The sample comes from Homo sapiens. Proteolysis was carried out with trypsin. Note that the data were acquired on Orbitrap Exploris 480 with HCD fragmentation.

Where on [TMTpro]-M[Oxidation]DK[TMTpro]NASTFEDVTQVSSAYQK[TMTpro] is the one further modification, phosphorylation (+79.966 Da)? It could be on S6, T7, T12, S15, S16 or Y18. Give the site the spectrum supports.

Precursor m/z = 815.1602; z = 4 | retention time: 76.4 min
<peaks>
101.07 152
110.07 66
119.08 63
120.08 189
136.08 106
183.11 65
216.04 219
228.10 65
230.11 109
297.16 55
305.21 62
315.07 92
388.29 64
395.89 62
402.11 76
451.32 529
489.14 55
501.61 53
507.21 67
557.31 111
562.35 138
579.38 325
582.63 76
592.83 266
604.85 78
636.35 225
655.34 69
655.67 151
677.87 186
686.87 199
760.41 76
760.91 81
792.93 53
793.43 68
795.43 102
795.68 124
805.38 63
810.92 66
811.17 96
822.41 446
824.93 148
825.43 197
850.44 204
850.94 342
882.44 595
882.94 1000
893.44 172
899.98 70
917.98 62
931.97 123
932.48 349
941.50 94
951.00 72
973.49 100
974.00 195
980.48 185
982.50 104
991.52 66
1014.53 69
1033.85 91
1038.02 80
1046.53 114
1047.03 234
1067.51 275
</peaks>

Judged by y(3) at 822.41 and y(4) at 893.44, the fit is to Y18 and not to S16. Putting the modification on Y18 matches y(3) at 822.41, y(4) at 893.44 and y(5) at 980.48; putting it on S15 does not. What is seen for y(3) at 822.41, y(5) at 980.48 and y(6) at 1067.51 fits Y18 and does not fit T12. Modified at Y18: [TMTpro]-M[Oxidation]DK[TMTpro]NASTFEDVTQVSSAY[Phospho]QK[TMTpro].

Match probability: 99%
Assigned peaks:
* 101.07 = immonium Q
* 120.08 = immonium F
* 136.08 = immonium Y
* 216.04 = immonium Y(ph)
* 230.11 = int TQ
* 305.21 = tag ion
* 315.07 = int AY[Phospho]
* 402.11 = int SAY[Phospho]
* 451.32 = y(1)
* 489.14 = int SSAY[Phospho]
* 557.31 = b(4)++
* 562.35 = y(2)-NH3
* 579.38 = y(2)
* 592.83 = b(5)++
* 636.35 = b(6)++
* 677.87 = b(7)-H2O++
* 686.87 = b(7)++
* 760.41 = b(8)++
* 760.91 = b(8)++ 13C
* 822.41 = y(3)
* 824.93 = b(9)++
* 825.43 = b(9)++ 13C
* 882.44 = b(10)++
* 882.94 = b(10)++ 13C
* 893.44 = y(4)
* 931.97 = b(11)++
* 973.49 = b(12)-H2O++
* 974.00 = b(12)-H2O++ 13C
* 980.48 = y(5)
* 982.50 = b(12)++
* 1038.02 = b(13)-NH3++
* 1046.53 = b(13)++
* 1047.03 = b(13)++ 13C
* 1067.51 = y(6)